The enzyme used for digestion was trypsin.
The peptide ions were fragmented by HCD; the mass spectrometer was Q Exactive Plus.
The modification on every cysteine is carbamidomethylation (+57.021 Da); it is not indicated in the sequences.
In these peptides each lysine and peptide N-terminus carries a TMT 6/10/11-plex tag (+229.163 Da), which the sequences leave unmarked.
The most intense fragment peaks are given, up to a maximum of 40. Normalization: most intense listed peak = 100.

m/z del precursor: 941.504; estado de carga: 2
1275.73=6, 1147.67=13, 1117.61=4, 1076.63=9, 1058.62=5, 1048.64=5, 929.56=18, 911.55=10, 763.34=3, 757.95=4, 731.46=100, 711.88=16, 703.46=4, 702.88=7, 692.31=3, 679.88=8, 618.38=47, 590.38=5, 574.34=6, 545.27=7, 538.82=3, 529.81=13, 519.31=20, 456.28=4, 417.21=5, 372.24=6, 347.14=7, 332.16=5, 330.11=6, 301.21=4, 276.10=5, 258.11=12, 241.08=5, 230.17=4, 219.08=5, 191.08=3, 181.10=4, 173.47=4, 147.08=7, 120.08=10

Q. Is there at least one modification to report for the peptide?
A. Yes, as follows: oxidation on M11.

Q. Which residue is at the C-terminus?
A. Glutamine (Q).

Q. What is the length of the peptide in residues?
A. Its length is 15 residues.

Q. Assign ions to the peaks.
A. 147.08 = y1 +Q, 301.21 = b1 +A, 372.24 = b2 +A, 519.31 = b3 +F, 618.38 = b4 +V, 731.46 = b5 +L, 929.56 = b7 +PT, 1076.63 = b8 +F, 1147.67 = b9 +A, 1275.73 = b10 +Q, 258.11 = y2-H2O, 911.55 = b7-H2O, 1058.62 = b8-H2O, 590.38 = a4, 1048.64 = a8, 191.08 = M[Oxidation]A-CO internal, 219.08 = M[Oxidation]A internal, 276.10 = QM[Oxidation] internal, 332.16 = M[Oxidation]AL internal, 347.14 = AQM[Oxidation] internal, 417.21 = PTFA internal, 545.27 = PTFAQ internal, 692.31 = PTFAQM[Oxidation] internal, 120.08 = immonium F, 230.17 = tag ion

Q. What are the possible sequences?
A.
1. AAFVLPTFAQM[Oxidation]ALEQ, firm

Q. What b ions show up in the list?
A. b1, b2, b3, b4, b5, b7, b8, b9 and b10.